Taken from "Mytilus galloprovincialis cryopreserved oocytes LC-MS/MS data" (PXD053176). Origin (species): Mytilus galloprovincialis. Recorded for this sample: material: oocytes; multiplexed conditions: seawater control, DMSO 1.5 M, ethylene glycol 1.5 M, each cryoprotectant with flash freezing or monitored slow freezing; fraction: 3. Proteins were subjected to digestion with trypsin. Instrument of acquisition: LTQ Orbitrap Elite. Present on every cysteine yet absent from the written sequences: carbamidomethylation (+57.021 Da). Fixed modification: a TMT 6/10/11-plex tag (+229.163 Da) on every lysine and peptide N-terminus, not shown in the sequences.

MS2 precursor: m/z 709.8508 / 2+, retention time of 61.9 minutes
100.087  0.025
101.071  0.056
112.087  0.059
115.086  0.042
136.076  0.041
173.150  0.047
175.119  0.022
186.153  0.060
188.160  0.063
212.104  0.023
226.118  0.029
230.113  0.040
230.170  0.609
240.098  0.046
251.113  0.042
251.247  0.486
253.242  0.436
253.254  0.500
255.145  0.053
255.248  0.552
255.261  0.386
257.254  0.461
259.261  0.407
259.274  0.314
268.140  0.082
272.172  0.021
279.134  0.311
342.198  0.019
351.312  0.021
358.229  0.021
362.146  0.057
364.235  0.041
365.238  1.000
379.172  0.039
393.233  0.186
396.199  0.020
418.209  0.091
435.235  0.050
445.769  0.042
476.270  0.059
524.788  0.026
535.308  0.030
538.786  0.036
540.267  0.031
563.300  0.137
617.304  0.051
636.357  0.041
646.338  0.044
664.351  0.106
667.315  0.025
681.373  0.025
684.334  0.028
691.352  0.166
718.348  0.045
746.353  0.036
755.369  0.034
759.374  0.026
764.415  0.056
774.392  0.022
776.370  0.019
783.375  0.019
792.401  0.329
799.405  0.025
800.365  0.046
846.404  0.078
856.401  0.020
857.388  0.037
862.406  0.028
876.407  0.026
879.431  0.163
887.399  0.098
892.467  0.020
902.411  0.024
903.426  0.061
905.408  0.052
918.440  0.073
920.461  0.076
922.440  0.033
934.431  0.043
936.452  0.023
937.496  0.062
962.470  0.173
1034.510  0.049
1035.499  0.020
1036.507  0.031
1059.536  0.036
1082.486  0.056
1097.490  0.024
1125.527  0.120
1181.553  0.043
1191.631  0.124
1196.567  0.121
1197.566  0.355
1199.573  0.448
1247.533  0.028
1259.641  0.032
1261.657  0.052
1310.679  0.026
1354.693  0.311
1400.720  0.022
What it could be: {"YM[+15.9949]STQQRPY": "near certain, 99%"}
Chemical formula: C59[13C]4H96N15[15N]O19S | Theoretical neutral mass: 1417.6863 Da | Precursor mass error: +0.5 ppm | Intensity explained: 33% | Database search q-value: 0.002 | Source protein: Hemicentin (MGAL_10B047027, A0A8B6FU41) | Position in protein: 2731-2739 | Peptide ends: one end was not made by the enzyme
Fragment ions:
365.238	a1
230.170	whole tag
792.401	y6
279.134	y2
393.233	b1
962.470	y8-CH4SO
691.352	y5
879.431	y7
563.300	b3-CH4SO
664.351	b4-CH4SO
418.209	y3-NH3
920.461	b6-CH4SO
476.270	b2-CH4SO
112.087	imm R-NH3
101.071	imm Q
435.235	y3
136.076	imm Y
540.267	b2
862.406	y7-NH3
774.392	y6-H2O
856.401	b5